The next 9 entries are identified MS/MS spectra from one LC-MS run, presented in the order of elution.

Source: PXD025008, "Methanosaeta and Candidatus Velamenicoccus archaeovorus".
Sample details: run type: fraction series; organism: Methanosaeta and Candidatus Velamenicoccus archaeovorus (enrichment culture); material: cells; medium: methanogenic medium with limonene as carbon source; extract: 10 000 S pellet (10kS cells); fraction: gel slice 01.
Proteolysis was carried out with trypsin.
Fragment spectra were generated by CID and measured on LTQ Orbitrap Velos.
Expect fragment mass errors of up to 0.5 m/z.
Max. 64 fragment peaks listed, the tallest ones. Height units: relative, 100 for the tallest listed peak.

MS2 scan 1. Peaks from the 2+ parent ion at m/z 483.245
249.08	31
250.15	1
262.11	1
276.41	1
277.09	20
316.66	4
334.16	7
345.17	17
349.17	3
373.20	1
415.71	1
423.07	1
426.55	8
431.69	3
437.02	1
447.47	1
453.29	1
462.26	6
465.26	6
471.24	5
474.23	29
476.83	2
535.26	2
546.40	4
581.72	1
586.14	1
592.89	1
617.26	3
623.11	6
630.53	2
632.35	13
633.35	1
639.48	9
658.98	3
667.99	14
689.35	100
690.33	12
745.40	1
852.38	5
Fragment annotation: {"262.11": "y2", "349.17": "y3", "632.35": "y5", "316.66": "y5²⁺", "689.35": "y6", "345.17": "y6²⁺", "852.38": "y7", "277.09": "b2", "334.16": "b3", "617.26": "b5", "249.08": "a2", "474.23": "prec-H2O²⁺", "633.35": "y5 isotope", "690.33": "y6 isotope"}
Candidate: LYGPWSSR (99%)
Modified residues: none; Calculated monoisotopic mass: 964.4767 Da; Cleavages seen: 5 of 7

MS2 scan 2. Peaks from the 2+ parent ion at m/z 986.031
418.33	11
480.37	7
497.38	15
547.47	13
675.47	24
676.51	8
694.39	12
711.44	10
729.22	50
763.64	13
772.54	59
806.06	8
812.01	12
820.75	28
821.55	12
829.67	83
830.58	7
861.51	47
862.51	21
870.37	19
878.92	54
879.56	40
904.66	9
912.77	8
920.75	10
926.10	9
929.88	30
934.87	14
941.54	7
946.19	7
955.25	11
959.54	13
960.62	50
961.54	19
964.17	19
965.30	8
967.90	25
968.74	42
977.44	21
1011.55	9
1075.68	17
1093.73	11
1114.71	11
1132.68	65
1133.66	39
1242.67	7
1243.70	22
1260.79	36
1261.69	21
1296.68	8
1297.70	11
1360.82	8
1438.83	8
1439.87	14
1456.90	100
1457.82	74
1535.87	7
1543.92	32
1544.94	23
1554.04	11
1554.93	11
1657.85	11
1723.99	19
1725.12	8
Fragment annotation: {"418.33": "y4", "547.47": "y5", "675.47": "y6", "861.51": "y7", "960.62": "y8", "1075.68": "y9", "1132.68": "y10", "1260.79": "y11", "1456.90": "y13", "729.22": "y13²⁺", "1543.92": "y14", "772.54": "y14²⁺", "1657.85": "y15", "829.67": "y15²⁺", "878.92": "y16²⁺", "929.88": "y17²⁺", "711.44": "b7", "1011.55": "b10", "1296.68": "b12", "806.06": "b15²⁺", "1723.99": "b16", "1114.71": "y10-H2O", "1242.67": "y11-H2O", "1243.70": "y11-NH3", "1438.83": "y13-H2O", "1439.87": "y13-NH3", "763.64": "y14-H2O²⁺", "920.75": "y17-H2O²⁺", "497.38": "b5-H2O", "694.39": "b7-NH3", "1535.87": "b14-H2O", "977.44": "prec-H2O²⁺", "676.51": "y6 isotope", "862.51": "y7 isotope", "961.54": "y8 isotope", "1133.66": "y10 isotope", "1261.69": "y11 isotope", "1457.82": "y13 isotope", "1544.94": "y14 isotope", "1725.12": "b16 isotope"}
Candidate: ITVNSPVQGDVWKEGLTK (99%)
Modified residues: none; Calculated monoisotopic mass: 1970.0473 Da; Cleavages seen: 15 of 17

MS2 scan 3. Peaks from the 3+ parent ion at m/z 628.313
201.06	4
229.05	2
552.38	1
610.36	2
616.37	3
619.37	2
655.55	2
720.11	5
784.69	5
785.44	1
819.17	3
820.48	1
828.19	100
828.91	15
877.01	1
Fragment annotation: {"720.11": "y12²⁺", "784.69": "y13²⁺", "828.19": "y14²⁺", "229.05": "b2", "819.17": "y14-H2O²⁺", "201.06": "a2"}
Candidate: DISEEEYNLVDSTIKK (90%)
Modified residues: none; Calculated monoisotopic mass: 1881.9208 Da; Cleavages seen: 3 of 15

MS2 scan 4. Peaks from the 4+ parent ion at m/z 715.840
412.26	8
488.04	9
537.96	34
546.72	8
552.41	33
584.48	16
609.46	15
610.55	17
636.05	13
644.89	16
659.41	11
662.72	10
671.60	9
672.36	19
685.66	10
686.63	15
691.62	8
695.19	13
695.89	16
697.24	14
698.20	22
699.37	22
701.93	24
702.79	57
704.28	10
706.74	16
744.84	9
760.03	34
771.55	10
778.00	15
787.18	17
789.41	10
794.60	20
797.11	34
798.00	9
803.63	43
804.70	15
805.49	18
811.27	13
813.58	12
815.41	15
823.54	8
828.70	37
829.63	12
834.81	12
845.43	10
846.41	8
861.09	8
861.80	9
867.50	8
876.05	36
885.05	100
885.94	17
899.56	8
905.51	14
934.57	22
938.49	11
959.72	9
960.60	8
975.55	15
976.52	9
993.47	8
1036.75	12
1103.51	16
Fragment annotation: {"905.51": "y7", "1103.51": "y9", "552.41": "y9²⁺", "609.46": "y10²⁺", "760.03": "y13²⁺", "803.63": "y14²⁺", "885.05": "y15²⁺", "934.57": "y16²⁺", "1036.75": "y18²⁺", "789.41": "b8", "993.47": "b10", "787.18": "b15²⁺", "876.05": "y15-H2O²⁺", "412.26": "b5-H2O", "975.55": "b10-H2O", "976.52": "b10-H2O isotope"}
Candidate: SATVAPYVGFVYSETANPTGM(+15.99)EVYYK (90%)
Modified residues: oxidation on M21; Calculated monoisotopic mass: 2859.3313 Da; Cleavages seen: 9 of 25

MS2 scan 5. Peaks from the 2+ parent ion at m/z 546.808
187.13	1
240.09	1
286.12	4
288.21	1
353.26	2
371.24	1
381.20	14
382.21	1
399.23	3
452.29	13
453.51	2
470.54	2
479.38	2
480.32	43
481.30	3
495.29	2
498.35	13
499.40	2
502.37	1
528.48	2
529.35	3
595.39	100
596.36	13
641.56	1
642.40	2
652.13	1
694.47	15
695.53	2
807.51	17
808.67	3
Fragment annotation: {"595.39": "y5", "694.47": "y6", "807.51": "y7", "286.12": "b3", "399.23": "b4", "381.20": "b4-H2O", "480.32": "y4-H2O or b5-H2O", "498.35": "y4 or b5", "382.21": "b4-H2O isotope", "596.36": "y5 isotope", "695.53": "y6 isotope", "808.67": "y7 isotope"}
Candidate: EGVLVPFFGK (99%)
Modified residues: none; Calculated monoisotopic mass: 1091.6015 Da; Cleavages seen: 3 of 9

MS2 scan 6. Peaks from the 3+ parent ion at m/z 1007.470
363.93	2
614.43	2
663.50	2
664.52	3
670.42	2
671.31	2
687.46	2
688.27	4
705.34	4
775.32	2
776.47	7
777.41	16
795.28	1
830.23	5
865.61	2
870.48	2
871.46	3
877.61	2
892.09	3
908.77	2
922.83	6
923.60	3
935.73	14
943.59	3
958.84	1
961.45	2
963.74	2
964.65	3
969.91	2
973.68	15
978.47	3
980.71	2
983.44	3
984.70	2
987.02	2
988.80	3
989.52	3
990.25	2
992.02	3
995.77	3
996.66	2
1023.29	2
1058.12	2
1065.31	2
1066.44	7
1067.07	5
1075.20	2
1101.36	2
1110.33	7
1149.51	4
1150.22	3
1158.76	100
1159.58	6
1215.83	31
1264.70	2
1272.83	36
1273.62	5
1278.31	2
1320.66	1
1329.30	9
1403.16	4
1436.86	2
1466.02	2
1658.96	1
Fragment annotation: {"870.48": "y8", "983.44": "y9", "830.23": "y15²⁺", "922.83": "y16²⁺", "973.68": "y17²⁺", "1066.44": "y18²⁺", "1110.33": "y19²⁺", "1158.76": "y20²⁺", "1215.83": "y21²⁺", "1272.83": "y22²⁺", "1329.30": "y23²⁺", "935.73": "y24³⁺", "705.34": "b6", "964.65": "y17-H2O²⁺", "1149.51": "y20-H2O²⁺", "688.27": "b6-NH3", "871.46": "b8-H2O"}
Candidate: TDFINNPSWTWTTTEQDIGSHTIEAR (90%)
Modified residues: none; Calculated monoisotopic mass: 3019.3948 Da; Cleavages seen: 12 of 25

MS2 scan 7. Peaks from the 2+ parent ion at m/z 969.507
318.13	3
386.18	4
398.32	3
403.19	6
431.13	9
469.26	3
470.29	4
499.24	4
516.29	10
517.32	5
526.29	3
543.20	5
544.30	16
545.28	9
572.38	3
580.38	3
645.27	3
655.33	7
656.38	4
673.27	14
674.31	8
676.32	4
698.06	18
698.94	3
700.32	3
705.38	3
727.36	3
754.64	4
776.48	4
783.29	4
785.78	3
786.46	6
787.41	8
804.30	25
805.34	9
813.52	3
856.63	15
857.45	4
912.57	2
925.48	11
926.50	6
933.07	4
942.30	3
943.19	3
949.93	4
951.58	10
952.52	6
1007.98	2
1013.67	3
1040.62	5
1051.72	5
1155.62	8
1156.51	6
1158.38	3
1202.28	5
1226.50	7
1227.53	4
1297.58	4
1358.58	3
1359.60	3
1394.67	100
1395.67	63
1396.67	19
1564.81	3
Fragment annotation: {"580.38": "y5", "727.36": "y6", "925.48": "y8", "1040.62": "y9", "1155.62": "y10", "1226.50": "y11", "1297.58": "y12", "1394.67": "y13", "698.06": "y13²⁺", "1564.81": "y15", "856.63": "y16²⁺", "431.13": "b4", "544.30": "b5", "1358.58": "b13", "526.29": "b5-H2O", "403.19": "a4", "516.29": "a5", "926.50": "y8 isotope", "1156.51": "y10 isotope", "1227.53": "y11 isotope", "1359.60": "b13 isotope", "1395.67": "y13 isotope"}
Candidate: ILFGLPAADDPTFYGNVK (99%)
Modified residues: none; Calculated monoisotopic mass: 1936.9935 Da; Cleavages seen: 11 of 17

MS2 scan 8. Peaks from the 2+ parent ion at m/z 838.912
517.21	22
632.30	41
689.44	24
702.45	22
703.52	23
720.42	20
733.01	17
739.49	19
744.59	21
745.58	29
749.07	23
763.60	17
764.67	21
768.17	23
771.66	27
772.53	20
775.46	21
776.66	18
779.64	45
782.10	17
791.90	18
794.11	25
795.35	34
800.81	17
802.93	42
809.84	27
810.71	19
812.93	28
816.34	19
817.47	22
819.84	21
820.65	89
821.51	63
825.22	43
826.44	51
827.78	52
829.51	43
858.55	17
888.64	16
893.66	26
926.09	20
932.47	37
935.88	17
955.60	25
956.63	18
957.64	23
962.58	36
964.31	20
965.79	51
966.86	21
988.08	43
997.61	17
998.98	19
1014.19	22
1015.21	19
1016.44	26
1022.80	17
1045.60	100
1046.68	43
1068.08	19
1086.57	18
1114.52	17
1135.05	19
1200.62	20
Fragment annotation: {"517.21": "y5", "632.30": "y6", "745.58": "y7", "957.64": "y9", "720.42": "b6", "932.47": "b8", "1045.60": "b9", "702.45": "b6-H2O", "816.34": "b7-NH3", "1046.68": "b9 isotope"}
Candidate: (-17.03)-QPYNSFLVLDPGDTK (90%)
Modified residues: cyclisation to pyroglutamate on the N-terminus; Calculated monoisotopic mass: 1675.8094 Da; Cleavages seen: 4 of 14

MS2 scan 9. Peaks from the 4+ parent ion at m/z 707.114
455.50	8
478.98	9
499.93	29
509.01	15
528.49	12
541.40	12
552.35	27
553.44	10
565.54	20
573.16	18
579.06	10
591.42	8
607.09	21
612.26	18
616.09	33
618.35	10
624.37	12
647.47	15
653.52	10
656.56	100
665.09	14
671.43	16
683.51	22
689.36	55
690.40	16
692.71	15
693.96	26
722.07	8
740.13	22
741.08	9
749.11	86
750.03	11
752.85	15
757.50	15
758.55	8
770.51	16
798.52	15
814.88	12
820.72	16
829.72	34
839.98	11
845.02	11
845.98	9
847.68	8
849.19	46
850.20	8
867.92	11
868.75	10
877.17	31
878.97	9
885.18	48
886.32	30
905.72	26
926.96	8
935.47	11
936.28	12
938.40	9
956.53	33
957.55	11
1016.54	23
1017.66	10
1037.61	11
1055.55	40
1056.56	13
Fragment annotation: {"552.35": "y4", "770.51": "y6", "956.53": "y8", "1055.55": "y9", "528.49": "y9²⁺", "749.11": "y13²⁺", "798.52": "y14²⁺", "849.19": "y15²⁺", "905.72": "y16²⁺", "757.50": "b8", "1016.54": "b11", "616.09": "b13²⁺", "722.07": "b15²⁺", "829.72": "b17²⁺", "656.56": "b14-H2O²⁺", "877.17": "b18-H2O²⁺", "553.44": "y4 isotope", "758.55": "b8 isotope", "957.55": "y8 isotope", "1017.66": "b11 isotope", "1056.56": "y9 isotope"}
Candidate: AVGSSQNISTAITVINTIVADSMDYVR (90%)
Modified residues: none; Calculated monoisotopic mass: 2824.4277 Da; Cleavages seen: 11 of 26